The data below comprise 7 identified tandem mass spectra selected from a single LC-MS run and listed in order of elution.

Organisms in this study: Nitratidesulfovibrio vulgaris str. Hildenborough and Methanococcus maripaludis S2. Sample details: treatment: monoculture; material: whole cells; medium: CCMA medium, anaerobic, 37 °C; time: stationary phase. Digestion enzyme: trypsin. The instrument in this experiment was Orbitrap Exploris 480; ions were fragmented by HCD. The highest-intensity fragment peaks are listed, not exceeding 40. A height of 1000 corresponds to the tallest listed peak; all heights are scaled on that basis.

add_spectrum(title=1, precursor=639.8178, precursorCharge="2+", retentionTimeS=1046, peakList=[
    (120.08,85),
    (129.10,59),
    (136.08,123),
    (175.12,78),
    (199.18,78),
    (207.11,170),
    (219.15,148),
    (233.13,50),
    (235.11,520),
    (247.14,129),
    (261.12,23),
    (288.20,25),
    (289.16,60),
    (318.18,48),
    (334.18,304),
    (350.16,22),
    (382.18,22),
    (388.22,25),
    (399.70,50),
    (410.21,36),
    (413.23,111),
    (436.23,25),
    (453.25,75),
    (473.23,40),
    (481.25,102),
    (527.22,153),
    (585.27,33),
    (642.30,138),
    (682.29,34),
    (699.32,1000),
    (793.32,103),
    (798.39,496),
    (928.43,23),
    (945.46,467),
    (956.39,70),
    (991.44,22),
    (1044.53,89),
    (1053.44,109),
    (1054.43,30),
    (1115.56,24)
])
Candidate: YAVFVGGGDTHR
ID confidence: 99%
Bonds covered: 9 of 11
Protein: Nicotinate-nucleotide pyrophosphorylase [carboxylating] (nadC, Q6LYV8)
Protein positions: 141-152
Taxon: Methanococcus maripaludis
Residues whose order the peaks leave open: G8-D9, T10-H11
Matched peaks: 120.08: immonium F | 136.08: immonium Y | 175.12: y1 | 207.11: a2 | 219.15: internal VF-28 | 235.11: b2 | 247.14: internal VF | 318.18: internal AVF | 334.18: b3 | 350.16: y7^2+ | 399.70: y8^2+ | 413.23: y3 | 453.25: a4 | 473.23: y9^2+ | 481.25: b4 | 585.27: y5 | 642.30: y6 | 682.29: y7-17 | 699.32: y7 | 798.39: y8 | 928.43: y9-17 | 945.46: y9 | 1044.53: y10 | 1115.56: y11

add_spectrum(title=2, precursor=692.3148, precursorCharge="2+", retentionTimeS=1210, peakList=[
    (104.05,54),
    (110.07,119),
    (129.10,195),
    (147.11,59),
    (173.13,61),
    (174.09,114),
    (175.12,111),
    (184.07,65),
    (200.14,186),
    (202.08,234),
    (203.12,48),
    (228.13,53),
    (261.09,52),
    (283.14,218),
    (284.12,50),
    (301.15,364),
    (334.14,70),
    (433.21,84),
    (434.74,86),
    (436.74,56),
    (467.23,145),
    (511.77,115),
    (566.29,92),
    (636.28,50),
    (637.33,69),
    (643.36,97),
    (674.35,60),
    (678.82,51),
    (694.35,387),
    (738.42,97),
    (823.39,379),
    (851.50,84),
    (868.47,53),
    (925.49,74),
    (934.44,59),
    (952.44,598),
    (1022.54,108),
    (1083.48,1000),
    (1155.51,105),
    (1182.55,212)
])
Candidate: NSVMEEGAVYER
ID confidence: 99%
Bonds covered: 9 of 11
Protein: Putative HTH-type transcriptional regulatory protein MMP0678 (MMP0678, Q6LZF1)
Protein positions: 79-90
Taxon: Methanococcus maripaludis
Residues whose order the peaks leave open: N1-S2, Y10-E11
Matched peaks: 104.05: immonium M | 174.09: a2 | 175.12: y1 | 184.07: b2-18 | 202.08: b2 | 228.13: internal GAV | 261.09: internal ME | 283.14: b3-18 | 301.15: b3 | 467.23: y3 | 566.29: y4 | 637.33: y5 | 694.35: y6 | 823.39: y7 | 934.44: y8-18 | 952.44: y8 | 1083.48: y9 | 1182.55: y10
Another precursor seems to contribute: KLNPDGIIISPGPGAPENKR (3+), giving 738.42: b7 | 851.50: b8 | 868.47: y8 | 925.49: y9 | 1022.54: y10

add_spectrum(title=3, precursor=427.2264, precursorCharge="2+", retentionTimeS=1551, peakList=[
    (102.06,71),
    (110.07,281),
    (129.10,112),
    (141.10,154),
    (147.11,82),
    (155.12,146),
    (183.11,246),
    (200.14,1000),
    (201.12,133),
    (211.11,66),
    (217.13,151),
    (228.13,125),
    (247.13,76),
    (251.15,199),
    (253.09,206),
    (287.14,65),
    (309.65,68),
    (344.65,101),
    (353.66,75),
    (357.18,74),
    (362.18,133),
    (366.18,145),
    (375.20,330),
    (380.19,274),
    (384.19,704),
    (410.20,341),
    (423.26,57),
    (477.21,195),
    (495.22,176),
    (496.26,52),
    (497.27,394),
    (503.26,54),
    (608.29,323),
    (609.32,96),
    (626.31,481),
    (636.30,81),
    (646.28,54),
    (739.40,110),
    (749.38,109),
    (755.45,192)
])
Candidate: NLEIHDL
ID confidence: 99%
Bonds covered: 5 of 6
Protein: Calcineurin-like phosphoesterase domain-containing protein (MMP1684, Q6LWM5)
Protein positions: 221-227
Taxon: Methanococcus maripaludis
Residues whose order the peaks leave open: D6-L7
Matched peaks: 102.06: immonium E | 110.07: immonium H | 200.14: a2 | 211.11: b2-17 | 228.13: b2 | 247.13: y2 | 251.15: internal IH | 253.09: internal HD | 357.18: b3 | 362.18: internal EIH-18 | 366.18: y3-18 | 380.19: internal EIH | 384.19: y3 | 495.22: internal EIHD | 497.27: y4 | 626.31: y5 | 739.40: y6

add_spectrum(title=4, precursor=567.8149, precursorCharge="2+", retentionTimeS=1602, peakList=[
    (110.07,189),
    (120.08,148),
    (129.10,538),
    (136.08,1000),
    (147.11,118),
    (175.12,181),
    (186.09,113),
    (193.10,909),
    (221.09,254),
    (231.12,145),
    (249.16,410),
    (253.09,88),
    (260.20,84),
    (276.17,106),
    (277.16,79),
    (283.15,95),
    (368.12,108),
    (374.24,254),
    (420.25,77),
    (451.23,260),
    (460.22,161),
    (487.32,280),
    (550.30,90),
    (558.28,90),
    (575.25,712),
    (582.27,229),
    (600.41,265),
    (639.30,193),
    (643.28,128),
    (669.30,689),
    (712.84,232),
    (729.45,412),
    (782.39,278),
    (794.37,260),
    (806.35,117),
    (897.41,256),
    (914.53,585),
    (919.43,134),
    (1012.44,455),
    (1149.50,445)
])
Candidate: GYGQEIINLK
ID confidence: 99%
Bonds covered: 7 of 9
Protein: Malate dehydrogenase (mdh, Q6LZI3)
Protein positions: 216-225
Taxon: Methanococcus maripaludis
Residues whose order the peaks leave open: G1-Y2, G3-Q4
Matched peaks: 129.10: y1-18 | 136.08: immonium Y | 147.11: y1 | 193.10: a2 | 221.09: b2 | 260.20: y2 | 374.24: y3 | 420.25: y7-18^2+ | 487.32: y4 | 600.41: y5 | 729.45: y6 | 914.53: y8
Another precursor seems to contribute: IYFKHDDISMFER (3+), giving 175.12: y1 | 277.16: b2 | 451.23: y3 | 582.27: y4 | 669.30: y5 | 782.39: y6 | 897.41: y7 | 919.43: b7 | 1012.44: y8 | 1149.50: y9

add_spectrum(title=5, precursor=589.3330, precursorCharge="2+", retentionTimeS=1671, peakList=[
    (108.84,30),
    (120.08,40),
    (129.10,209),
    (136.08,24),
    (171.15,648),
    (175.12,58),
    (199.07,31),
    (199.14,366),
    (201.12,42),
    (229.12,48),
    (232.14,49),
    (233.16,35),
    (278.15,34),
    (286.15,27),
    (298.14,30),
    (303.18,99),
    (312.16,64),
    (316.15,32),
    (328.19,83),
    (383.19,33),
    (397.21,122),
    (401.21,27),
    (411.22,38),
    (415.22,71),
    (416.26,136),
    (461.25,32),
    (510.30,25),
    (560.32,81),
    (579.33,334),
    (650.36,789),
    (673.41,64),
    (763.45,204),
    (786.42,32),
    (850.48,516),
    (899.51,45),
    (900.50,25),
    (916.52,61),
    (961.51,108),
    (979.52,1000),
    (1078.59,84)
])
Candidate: VVESIAYLAGR
ID confidence: 99%
Bonds covered: 10 of 10
Protein: Type II secretion system protein putative subunit 1 (MMP0040, Q6M177)
Protein positions: 215-225
Taxon: Methanococcus maripaludis
Residues whose order the peaks leave open: none
Matched peaks: 136.08: immonium Y | 171.15: a2 | 175.12: y1 | 199.14: b2 | 201.12: internal SI | 229.12: internal VE | 232.14: y2 | 286.15: y3-17 | 298.14: internal VES-18 | 303.18: y3 | 316.15: internal VES | 328.19: b3 | 397.21: b4-18 | 401.21: internal ESIA | 415.22: b4 | 416.26: y4 | 510.30: b5-18 | 579.33: y5 | 650.36: y6 | 763.45: y7 | 850.48: y8 | 961.51: y9-18 | 979.52: y9 | 1078.59: y10

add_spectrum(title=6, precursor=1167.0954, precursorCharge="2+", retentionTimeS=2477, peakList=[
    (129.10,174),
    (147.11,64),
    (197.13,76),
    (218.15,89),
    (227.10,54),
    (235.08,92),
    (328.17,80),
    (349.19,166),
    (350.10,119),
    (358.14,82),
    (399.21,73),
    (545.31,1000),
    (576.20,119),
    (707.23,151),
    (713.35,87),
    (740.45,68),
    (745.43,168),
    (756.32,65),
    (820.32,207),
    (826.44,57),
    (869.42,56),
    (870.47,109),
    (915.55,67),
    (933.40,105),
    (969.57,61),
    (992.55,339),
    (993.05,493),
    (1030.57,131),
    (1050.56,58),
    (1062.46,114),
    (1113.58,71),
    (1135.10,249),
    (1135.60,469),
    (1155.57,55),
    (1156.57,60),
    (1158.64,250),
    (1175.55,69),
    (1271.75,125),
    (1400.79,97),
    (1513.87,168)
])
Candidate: M(+15.99)SDPEMILEIKDAVSIPVMAK
ID confidence: 99%
Bonds covered: 14 of 20
Protein: Pyridoxal 5'-phosphate synthase subunit PdxS (pdxS, Q6M115)
Protein positions: 61-81
Taxon: Methanococcus maripaludis
Residues whose order the peaks leave open: M1-S2, P4-E5, D12-V14, S15-I16, P17-V18
Matched peaks: 129.10: y1-18 | 147.11: y1 | 197.13: internal PV | 218.15: y2 | 227.10: internal PE | 235.08: b2 | 328.17: internal PVM | 349.19: y3 | 350.10: b3 | 358.14: internal PEM | 399.21: internal PVMA | 545.31: y5 | 576.20: b5 | 707.23: b6 | 713.35: internal PEMILE | 745.43: y7 | 820.32: b7 | 933.40: b8 | 992.55: y18^2+ | 993.05: y18^2+ isotope | 1030.57: y10 | 1062.46: b9 | 1158.64: y11 | 1175.55: b10 | 1271.75: y12 | 1400.79: y13 | 1513.87: y14

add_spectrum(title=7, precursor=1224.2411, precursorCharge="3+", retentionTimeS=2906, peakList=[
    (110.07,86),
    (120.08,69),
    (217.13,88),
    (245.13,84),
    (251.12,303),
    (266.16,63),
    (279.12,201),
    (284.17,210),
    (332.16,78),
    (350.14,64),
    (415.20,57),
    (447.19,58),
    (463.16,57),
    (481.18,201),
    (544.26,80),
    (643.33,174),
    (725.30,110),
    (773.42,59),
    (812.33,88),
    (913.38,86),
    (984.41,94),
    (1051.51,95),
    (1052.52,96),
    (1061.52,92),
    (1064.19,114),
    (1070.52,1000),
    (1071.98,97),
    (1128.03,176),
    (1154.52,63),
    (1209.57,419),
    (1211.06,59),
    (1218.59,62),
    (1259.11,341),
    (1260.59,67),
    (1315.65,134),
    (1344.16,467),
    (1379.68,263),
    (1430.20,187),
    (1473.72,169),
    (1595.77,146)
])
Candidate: MFSDPFSTAGLVYDPSMTTGFRYEVLDVMEHK
ID confidence: 90%
Bonds covered: 14 of 31
Protein: Fructose-1,6-bisphosphate aldolase/phosphatase (fbp, Q6M0F4)
Protein positions: 146-177
Taxon: Methanococcus maripaludis
Residues whose order the peaks leave open: M1-F2, S3-D4, P5-F6, P15-D27, M29-E30, H31-K32
Matched peaks: 110.07: immonium H | 120.08: immonium F | 217.13: internal PF-28 | 245.13: internal PF | 251.12: a2 | 266.16: y2-18 | 279.12: b2 | 284.17: y2 | 332.16: internal PFS | 350.14: internal FSD | 447.19: internal FSDP | 463.16: b4-18 | 481.18: b4 | 544.26: y4 | 643.33: y5 | 725.30: b6 | 812.33: b7 | 913.38: b8 | 984.41: b9 | 1061.52: y18-18^2+ | 1070.52: y18^2+ | 1128.03: y19^2+ | 1154.52: b11 | 1209.57: y20^2+ | 1259.11: y21^2+ | 1315.65: y22^2+ | 1344.16: y23^2+ | 1379.68: y24^2+ | 1430.20: y25^2+ | 1473.72: y26^2+ | 1595.77: y28^2+